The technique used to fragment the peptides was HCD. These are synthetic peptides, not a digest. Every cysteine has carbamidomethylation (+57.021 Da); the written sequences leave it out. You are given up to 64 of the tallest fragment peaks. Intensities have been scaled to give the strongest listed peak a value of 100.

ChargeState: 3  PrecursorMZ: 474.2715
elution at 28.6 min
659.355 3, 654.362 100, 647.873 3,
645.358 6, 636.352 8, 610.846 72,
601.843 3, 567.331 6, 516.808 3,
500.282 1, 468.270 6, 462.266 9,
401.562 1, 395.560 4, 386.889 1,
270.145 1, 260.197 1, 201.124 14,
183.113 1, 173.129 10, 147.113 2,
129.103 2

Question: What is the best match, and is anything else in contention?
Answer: ISSTSTDRLTVLK, 99%

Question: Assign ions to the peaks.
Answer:
- 129.10: y1-H2O+
- 147.11: y1+
- 173.13: a2+
- 183.11: b2-H2O+
- 201.12: b2+
- 260.20: y2+
- 270.15: b3-H2O+
- 468.27: p-H2O+++
- 516.81: y9++
- 567.33: y10++
- 601.84: y11-H2O++
- 610.85: y11++
- 645.36: y12-H2O++
- 654.36: y12++